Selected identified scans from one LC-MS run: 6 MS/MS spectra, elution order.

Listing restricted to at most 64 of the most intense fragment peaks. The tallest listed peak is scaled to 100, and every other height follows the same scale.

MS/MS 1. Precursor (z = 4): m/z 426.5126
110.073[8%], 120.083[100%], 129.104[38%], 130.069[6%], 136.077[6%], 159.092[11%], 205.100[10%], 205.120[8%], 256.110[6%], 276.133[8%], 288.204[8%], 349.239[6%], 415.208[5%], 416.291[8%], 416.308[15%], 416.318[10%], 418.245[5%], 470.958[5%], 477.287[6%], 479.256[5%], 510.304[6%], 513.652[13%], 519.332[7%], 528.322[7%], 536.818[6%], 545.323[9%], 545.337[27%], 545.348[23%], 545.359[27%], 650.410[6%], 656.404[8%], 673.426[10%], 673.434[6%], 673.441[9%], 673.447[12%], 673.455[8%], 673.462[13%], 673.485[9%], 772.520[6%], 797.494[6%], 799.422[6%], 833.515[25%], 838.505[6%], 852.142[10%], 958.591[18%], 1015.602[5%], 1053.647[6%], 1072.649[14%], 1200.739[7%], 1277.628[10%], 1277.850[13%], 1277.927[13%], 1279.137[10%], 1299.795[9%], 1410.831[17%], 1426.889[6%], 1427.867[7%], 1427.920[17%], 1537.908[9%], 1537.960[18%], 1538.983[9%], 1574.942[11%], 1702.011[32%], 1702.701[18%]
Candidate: FQKVKNWVKELRK, very strong, 99%
Chemical formula: C80H131N23O18; Protein: Ras-related protein Rab-21 (RAB21, Q9UL25); Protein positions: 107-119
Fragment ions:
110.073[8%] "?", 120.083[100%] "Imm-F", 129.104[38%] "y1-H2O", 130.069[6%] "?", 136.077[6%] "?", 159.092[11%] "Imm-W", 205.100[10%] "?", 205.120[8%] "?", 256.110[6%] "?", 276.133[8%] "b2", 288.204[8%] "?", 349.239[6%] "?", 415.208[5%] "?", 416.291[8%] "y3", 416.308[15%] "?", 416.318[10%] "?", 418.245[5%] "?", 470.958[5%] "?", 477.287[6%] "?", 479.256[5%] "?", 510.304[6%] "?", 513.652[13%] "?", 519.332[7%] "y12 3+", 528.322[7%] "y4-NH3", 536.818[6%] "y8 2+", 545.323[9%] "?", 545.337[27%] "y4", 545.348[23%] "?", 545.359[27%] "?", 650.410[6%] "y10 2+", 656.404[8%] "y5-NH3", 673.426[10%] "?", 673.434[6%] "y5", 673.441[9%] "?", 673.447[12%] "?", 673.455[8%] "?", 673.462[13%] "?", 673.485[9%] "?", 772.520[6%] "y6", 797.494[6%] "?", 799.422[6%] "?", 833.515[25%] "?", 838.505[6%] "?", 852.142[10%] "?", 958.591[18%] "y7", 1015.602[5%] "?", 1053.647[6%] "?", 1072.649[14%] "y8", 1200.739[7%] "y9", 1277.628[10%] "?", 1277.850[13%] "?", 1277.927[13%] "?", 1279.137[10%] "?", 1299.795[9%] "y10", 1410.831[17%] "y11-NH3", 1426.889[6%] "?", 1427.867[7%] "y11", 1427.920[17%] "?", 1537.908[9%] "y12-H2O", 1537.960[18%] "?", 1538.983[9%] "?", 1574.942[11%] "?", 1702.011[32%] "?", 1702.701[18%] "?"

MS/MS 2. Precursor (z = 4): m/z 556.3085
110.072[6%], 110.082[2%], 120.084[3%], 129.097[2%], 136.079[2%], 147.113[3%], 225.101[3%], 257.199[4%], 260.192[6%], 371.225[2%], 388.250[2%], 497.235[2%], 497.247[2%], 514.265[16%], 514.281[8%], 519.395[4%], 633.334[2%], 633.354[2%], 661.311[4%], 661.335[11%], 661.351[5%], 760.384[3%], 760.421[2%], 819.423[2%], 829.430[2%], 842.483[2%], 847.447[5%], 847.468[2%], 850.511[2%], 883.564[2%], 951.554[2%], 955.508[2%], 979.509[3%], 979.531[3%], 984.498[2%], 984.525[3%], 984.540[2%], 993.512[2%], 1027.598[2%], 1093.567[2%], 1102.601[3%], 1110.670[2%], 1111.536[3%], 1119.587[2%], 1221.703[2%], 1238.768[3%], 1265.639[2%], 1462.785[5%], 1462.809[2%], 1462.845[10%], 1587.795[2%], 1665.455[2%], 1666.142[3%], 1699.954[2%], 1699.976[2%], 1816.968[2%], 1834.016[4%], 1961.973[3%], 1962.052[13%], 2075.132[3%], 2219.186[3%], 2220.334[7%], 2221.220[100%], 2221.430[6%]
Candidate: RELDFVSHHVRTKLDELK, strong, 90%
Chemical formula: C98H160N30O29; Protein: Nucleobindin-1 (NUCB1, Q02818); Protein positions: 87-104
Fragment ions:
110.072[6%] "Imm-H", 110.082[2%] "?", 120.084[3%] "Imm-F", 129.097[2%] "?", 136.079[2%] "?", 147.113[3%] "y1", 225.101[3%] "?", 257.199[4%] "?", 260.192[6%] "y2", 371.225[2%] "y3-H2O", 388.250[2%] "?", 497.235[2%] "b4-NH3", 497.247[2%] "?", 514.265[16%] "b4", 514.281[8%] "?", 519.395[4%] "?", 633.334[2%] "a5", 633.354[2%] "?", 661.311[4%] "?", 661.335[11%] "b5", 661.351[5%] "?", 760.384[3%] "b6", 760.421[2%] "?", 819.423[2%] "?", 829.430[2%] "b7-H2O", 842.483[2%] "?", 847.447[5%] "b7", 847.468[2%] "?", 850.511[2%] "?", 883.564[2%] "?", 951.554[2%] "?", 955.508[2%] "?", 979.509[3%] "?", 979.531[3%] "?", 984.498[2%] "b8", 984.525[3%] "?", 984.540[2%] "?", 993.512[2%] "?", 1027.598[2%] "?", 1093.567[2%] "?", 1102.601[3%] "?", 1110.670[2%] "?", 1111.536[3%] "?", 1119.587[2%] "?", 1221.703[2%] "y10-NH3", 1238.768[3%] "y10", 1265.639[2%] "?", 1462.785[5%] "?", 1462.809[2%] "y12", 1462.845[10%] "?", 1587.795[2%] "b13-H2O", 1665.455[2%] "?", 1666.142[3%] "?", 1699.954[2%] "?", 1699.976[2%] "?", 1816.968[2%] "b15-NH3", 1834.016[4%] "b15", 1961.973[3%] "?", 1962.052[13%] "?", 2075.132[3%] "?", 2219.186[3%] "?", 2220.334[7%] "?", 2221.220[100%] "?", 2221.430[6%] "?"

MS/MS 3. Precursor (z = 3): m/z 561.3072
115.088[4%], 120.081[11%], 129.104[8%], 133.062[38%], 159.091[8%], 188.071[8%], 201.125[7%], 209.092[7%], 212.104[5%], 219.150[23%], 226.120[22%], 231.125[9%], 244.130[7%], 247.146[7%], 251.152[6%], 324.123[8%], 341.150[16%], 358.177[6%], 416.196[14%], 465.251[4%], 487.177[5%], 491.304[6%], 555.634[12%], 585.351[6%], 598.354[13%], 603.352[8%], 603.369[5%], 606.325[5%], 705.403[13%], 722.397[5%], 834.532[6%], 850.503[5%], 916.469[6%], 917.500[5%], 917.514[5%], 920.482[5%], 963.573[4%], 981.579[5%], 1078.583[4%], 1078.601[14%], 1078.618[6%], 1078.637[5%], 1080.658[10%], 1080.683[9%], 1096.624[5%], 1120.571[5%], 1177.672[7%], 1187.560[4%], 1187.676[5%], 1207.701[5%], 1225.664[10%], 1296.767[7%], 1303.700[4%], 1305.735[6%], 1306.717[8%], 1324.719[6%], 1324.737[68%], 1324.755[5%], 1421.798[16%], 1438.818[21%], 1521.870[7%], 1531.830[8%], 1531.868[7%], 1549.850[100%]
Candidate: VFDKLKHLVDEPQN, very strong, 99%
Chemical formula: C76H120N20O23; Protein: Albumin (ALB, P02769); Protein positions: 396-409
Fragment ions:
115.088[4%] "?", 120.081[11%] "Imm-F", 129.104[8%] "?", 133.062[38%] "y1", 159.091[8%] "?", 188.071[8%] "?", 201.125[7%] "?", 209.092[7%] "?", 212.104[5%] "?", 219.150[23%] "a2", 226.120[22%] "internal PQ", 231.125[9%] "?", 244.130[7%] "internal DK", 247.146[7%] "b2", 251.152[6%] "internal HL", 324.123[8%] "?", 341.150[16%] "y3-NH3", 358.177[6%] "y3", 416.196[14%] "?", 465.251[4%] "internal HLVD", 487.177[5%] "?", 491.304[6%] "b8 2+", 555.634[12%] "precursor-NH3 3+", 585.351[6%] "b5-H2O", 598.354[13%] "b10 2+", 603.352[8%] "b5", 603.369[5%] "?", 606.325[5%] "?", 705.403[13%] "?", 722.397[5%] "?", 834.532[6%] "?", 850.503[5%] "b7-H2O", 916.469[6%] "?", 917.500[5%] "?", 917.514[5%] "?", 920.482[5%] "?", 963.573[4%] "b8-H2O", 981.579[5%] "b8", 1078.583[4%] "?", 1078.601[14%] "?", 1078.618[6%] "?", 1078.637[5%] "?", 1080.658[10%] "b9", 1080.683[9%] "?", 1096.624[5%] "?", 1120.571[5%] "?", 1177.672[7%] "b10-H2O", 1187.560[4%] "?", 1187.676[5%] "?", 1207.701[5%] "?", 1225.664[10%] "?", 1296.767[7%] "?", 1303.700[4%] "y11-NH3", 1305.735[6%] "?", 1306.717[8%] "b11-H2O", 1324.719[6%] "b11", 1324.737[68%] "?", 1324.755[5%] "?", 1421.798[16%] "b12", 1438.818[21%] "?", 1521.870[7%] "a13", 1531.830[8%] "b13-H2O", 1531.868[7%] "?", 1549.850[100%] "b13"

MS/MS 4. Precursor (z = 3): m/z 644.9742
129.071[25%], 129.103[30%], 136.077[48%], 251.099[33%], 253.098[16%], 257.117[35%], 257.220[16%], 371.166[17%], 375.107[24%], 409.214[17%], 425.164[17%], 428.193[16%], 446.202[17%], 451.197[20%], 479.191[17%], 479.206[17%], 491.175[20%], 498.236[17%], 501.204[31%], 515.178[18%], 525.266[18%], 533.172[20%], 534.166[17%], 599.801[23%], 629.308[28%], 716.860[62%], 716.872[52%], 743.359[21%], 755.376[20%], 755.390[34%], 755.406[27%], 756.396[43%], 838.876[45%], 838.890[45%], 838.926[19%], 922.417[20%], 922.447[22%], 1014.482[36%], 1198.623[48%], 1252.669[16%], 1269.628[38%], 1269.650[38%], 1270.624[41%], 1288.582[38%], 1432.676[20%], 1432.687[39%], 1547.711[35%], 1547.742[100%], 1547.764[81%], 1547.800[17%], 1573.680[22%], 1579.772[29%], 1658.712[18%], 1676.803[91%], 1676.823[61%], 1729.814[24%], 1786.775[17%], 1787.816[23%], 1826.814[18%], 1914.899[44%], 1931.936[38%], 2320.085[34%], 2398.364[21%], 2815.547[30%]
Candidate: AGQEDYAAIRDNYFRSG, very strong, 99%
Chemical formula: C83H121N25O29
Fragment ions:
129.071[25%] "b2", 129.103[30%] "?", 136.077[48%] "Imm-Y", 251.099[33%] "?", 253.098[16%] "?", 257.117[35%] "b3", 257.220[16%] "?", 371.166[17%] "?", 375.107[24%] "?", 409.214[17%] "?", 425.164[17%] "?", 428.193[16%] "?", 446.202[17%] "?", 451.197[20%] "?", 479.191[17%] "?", 479.206[17%] "?", 491.175[20%] "?", 498.236[17%] "?", 501.204[31%] "b5", 515.178[18%] "?", 525.266[18%] "?", 533.172[20%] "?", 534.166[17%] "?", 599.801[23%] "y10 2+", 629.308[28%] "y5", 716.860[62%] "y12 2+", 716.872[52%] "?", 743.359[21%] "y6", 755.376[20%] "?", 755.390[34%] "?", 755.406[27%] "?", 756.396[43%] "?", 838.876[45%] "?", 838.890[45%] "y14 2+", 838.926[19%] "?", 922.417[20%] "y16-H2O 2+", 922.447[22%] "?", 1014.482[36%] "y8", 1198.623[48%] "y10", 1252.669[16%] "?", 1269.628[38%] "y11", 1269.650[38%] "?", 1270.624[41%] "y11 isotope", 1288.582[38%] "?", 1432.676[20%] "?", 1432.687[39%] "y12", 1547.711[35%] "y13", 1547.742[100%] "?", 1547.764[81%] "?", 1547.800[17%] "?", 1573.680[22%] "?", 1579.772[29%] "?", 1658.712[18%] "y14-H2O", 1676.803[91%] "y14", 1676.823[61%] "?", 1729.814[24%] "?", 1786.775[17%] "y15-H2O", 1787.816[23%] "y15-NH3", 1826.814[18%] "?", 1914.899[44%] "?", 1931.936[38%] "?", 2320.085[34%] "?", 2398.364[21%] "?", 2815.547[30%] "?"

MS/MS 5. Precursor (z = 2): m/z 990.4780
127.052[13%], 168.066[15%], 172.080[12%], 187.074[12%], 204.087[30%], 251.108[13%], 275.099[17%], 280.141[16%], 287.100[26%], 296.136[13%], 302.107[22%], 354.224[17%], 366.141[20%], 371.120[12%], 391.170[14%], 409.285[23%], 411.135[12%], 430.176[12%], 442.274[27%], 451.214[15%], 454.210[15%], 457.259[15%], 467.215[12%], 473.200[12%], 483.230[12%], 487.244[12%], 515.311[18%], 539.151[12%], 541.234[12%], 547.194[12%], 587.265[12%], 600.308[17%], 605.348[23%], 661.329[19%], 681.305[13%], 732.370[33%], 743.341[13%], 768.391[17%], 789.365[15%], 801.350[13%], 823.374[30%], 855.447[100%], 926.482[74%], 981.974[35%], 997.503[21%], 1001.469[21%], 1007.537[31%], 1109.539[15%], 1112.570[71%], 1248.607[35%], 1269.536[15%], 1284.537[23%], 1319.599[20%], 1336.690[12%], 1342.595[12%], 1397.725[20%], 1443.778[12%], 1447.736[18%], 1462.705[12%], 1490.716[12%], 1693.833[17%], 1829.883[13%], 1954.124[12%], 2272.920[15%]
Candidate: NGDLDEVKDYVAKGEDVN, strong, 90%
Chemical formula: C83H130N22O34; Protein: Myotrophin (MTPN, P58546); Protein positions: 12-29
Fragment ions:
127.052[13%] "?", 168.066[15%] "?", 172.080[12%] "b2", 187.074[12%] "?", 204.087[30%] "?", 251.108[13%] "?", 275.099[17%] "?", 280.141[16%] "?", 287.100[26%] "b3", 296.136[13%] "?", 302.107[22%] "?", 354.224[17%] "?", 366.141[20%] "?", 371.120[12%] "?", 391.170[14%] "?", 409.285[23%] "?", 411.135[12%] "?", 430.176[12%] "?", 442.274[27%] "?", 451.214[15%] "?", 454.210[15%] "?", 457.259[15%] "?", 467.215[12%] "?", 473.200[12%] "?", 483.230[12%] "?", 487.244[12%] "?", 515.311[18%] "?", 539.151[12%] "?", 541.234[12%] "?", 547.194[12%] "?", 587.265[12%] "?", 600.308[17%] "?", 605.348[23%] "?", 661.329[19%] "y6", 681.305[13%] "?", 732.370[33%] "y7", 743.341[13%] "b7", 768.391[17%] "?", 789.365[15%] "?", 801.350[13%] "?", 823.374[30%] "?", 855.447[100%] "?", 926.482[74%] "?", 981.974[35%] "precursor-NH3 2+", 997.503[21%] "?", 1001.469[21%] "?", 1007.537[31%] "?", 1109.539[15%] "y10", 1112.570[71%] "?", 1248.607[35%] "b11", 1269.536[15%] "?", 1284.537[23%] "?", 1319.599[20%] "b12", 1336.690[12%] "y12", 1342.595[12%] "?", 1397.725[20%] "?", 1443.778[12%] "?", 1447.736[18%] "b13", 1462.705[12%] "?", 1490.716[12%] "?", 1693.833[17%] "y15", 1829.883[13%] "b17-H2O", 1954.124[12%] "?", 2272.920[15%] "?"

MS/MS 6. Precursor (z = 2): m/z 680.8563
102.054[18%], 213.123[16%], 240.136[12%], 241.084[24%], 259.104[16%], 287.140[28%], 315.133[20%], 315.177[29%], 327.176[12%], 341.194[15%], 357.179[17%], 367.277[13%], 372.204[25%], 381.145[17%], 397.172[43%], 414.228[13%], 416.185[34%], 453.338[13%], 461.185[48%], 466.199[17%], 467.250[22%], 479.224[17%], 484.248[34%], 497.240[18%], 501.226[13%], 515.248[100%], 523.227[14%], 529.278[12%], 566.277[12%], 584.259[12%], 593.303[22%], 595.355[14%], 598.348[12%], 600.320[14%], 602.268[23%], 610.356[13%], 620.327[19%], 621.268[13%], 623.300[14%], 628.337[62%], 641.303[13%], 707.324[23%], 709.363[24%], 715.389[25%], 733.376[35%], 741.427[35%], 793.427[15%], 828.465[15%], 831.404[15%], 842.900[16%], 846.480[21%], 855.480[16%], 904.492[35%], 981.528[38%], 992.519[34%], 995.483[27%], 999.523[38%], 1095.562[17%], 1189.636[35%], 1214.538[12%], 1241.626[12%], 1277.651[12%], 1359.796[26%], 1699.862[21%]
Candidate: TGQEVIINSGLET, very strong, 99%
Chemical formula: C57H97N15O23; Protein: Sortilin-related receptor (SORL1, Q92673); Protein positions: 821-833
Fragment ions:
102.054[18%] "y1-H2O", 213.123[16%] "?", 240.136[12%] "?", 241.084[24%] "?", 259.104[16%] "internal NSG", 287.140[28%] "b3", 315.133[20%] "internal GQE", 315.177[29%] "?", 327.176[12%] "?", 341.194[15%] "?", 357.179[17%] "internal QEV", 367.277[13%] "?", 372.204[25%] "?", 381.145[17%] "?", 397.172[43%] "?", 414.228[13%] "?", 416.185[34%] "b4", 453.338[13%] "?", 461.185[48%] "?", 466.199[17%] "?", 467.250[22%] "?", 479.224[17%] "?", 484.248[34%] "?", 497.240[18%] "b5-H2O", 501.226[13%] "?", 515.248[100%] "b5", 523.227[14%] "?", 529.278[12%] "?", 566.277[12%] "?", 584.259[12%] "?", 593.303[22%] "?", 595.355[14%] "?", 598.348[12%] "?", 600.320[14%] "?", 602.268[23%] "y6-H2O", 610.356[13%] "?", 620.327[19%] "?", 621.268[13%] "?", 623.300[14%] "?", 628.337[62%] "b6", 641.303[13%] "?", 707.324[23%] "?", 709.363[24%] "?", 715.389[25%] "y7-H2O", 733.376[35%] "y7", 741.427[35%] "b7", 793.427[15%] "?", 828.465[15%] "y8-H2O", 831.404[15%] "?", 842.900[16%] "?", 846.480[21%] "y8", 855.480[16%] "b8", 904.492[35%] "?", 981.528[38%] "b10-H2O", 992.519[34%] "?", 995.483[27%] "?", 999.523[38%] "b10", 1095.562[17%] "b11-NH3", 1189.636[35%] "?", 1214.538[12%] "?", 1241.626[12%] "b12", 1277.651[12%] "?", 1359.796[26%] "?", 1699.862[21%] "?"

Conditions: The sample was obtained from Homo sapiens. HLA-DQ-bound peptides were purified with an HLA-DQ-specific antibody from 16 HLA-homozygous B lymphoblastoid cell lines covering 14 frequent HLA-DQ molecules. The data were used to train and evaluate a peptide presentation predictor and to test whether trans-only HLA-DQ alpha/beta variants contribute to the HLA-DQ immunopeptidome. Each cell line's eluate was fractionated by reversed-phase HPLC, and each fraction was run separately. Sample conditions: run type: fraction series; strain: IHW09063; material: HLA-homozygous B lymphoblastoid cells; medium: RPMI with 15% fetal bovine serum and sodium pyruvate; extract: HLA-DQ-bound peptides (SPVL3 antibody affinity eluate); fraction: RP-HPLC fraction 20. Keep in mind that nobody digested this sample with a protease before measuring it. The experiment used TripleTOF 5600 as its mass spectrometer.